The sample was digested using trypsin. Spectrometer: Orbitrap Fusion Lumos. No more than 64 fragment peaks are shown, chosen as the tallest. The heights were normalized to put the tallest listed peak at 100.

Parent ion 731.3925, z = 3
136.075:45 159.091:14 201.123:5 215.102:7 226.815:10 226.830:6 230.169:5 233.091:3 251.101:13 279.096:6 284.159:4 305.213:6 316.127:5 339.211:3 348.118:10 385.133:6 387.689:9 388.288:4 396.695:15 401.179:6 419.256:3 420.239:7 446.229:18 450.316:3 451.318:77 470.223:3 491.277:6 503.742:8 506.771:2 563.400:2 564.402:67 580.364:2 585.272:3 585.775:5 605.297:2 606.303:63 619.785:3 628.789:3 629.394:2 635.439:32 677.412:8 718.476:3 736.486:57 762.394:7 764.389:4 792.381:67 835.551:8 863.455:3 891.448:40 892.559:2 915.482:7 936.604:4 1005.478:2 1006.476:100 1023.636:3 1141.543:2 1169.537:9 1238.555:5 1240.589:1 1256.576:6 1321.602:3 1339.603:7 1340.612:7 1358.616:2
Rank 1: [+304.2071]-DADWVDYSTVTALK[+304.2071], high, 99%
Mods: a TMTpro tag on the N-terminus and a TMTpro tag on K14; Precursor mass error: -4.6 ppm; Bond coverage: 13 of 13; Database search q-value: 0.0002; Neutral mass: 2191.156 Da
Fragment matches:
Imm-Y: 136.08
Imm-W: 159.09
int TV: 201.12
int VD: 215.10
int YS-H2O: 233.09
int YS: 251.10
int DY: 279.10
tag ion: 305.21
int DWV: 401.18
b1+: 420.24
y1+: 451.32
b2+: 491.28
y2+: 564.40
b3+: 606.30
y3+: 635.44
y4-H2O+: 718.48
y4+: 736.49
a4+: 764.39
b4+: 792.38
y5+: 835.55
a5+: 863.46
b5+: 891.45
y6+: 936.60
b6+: 1006.48
y7+: 1023.64
a7+: 1141.54
b7+: 1169.54
b8-H2O+: 1238.56
b8+: 1256.58
b9-H2O+: 1339.60
b9-H2O+ iso1: 1340.61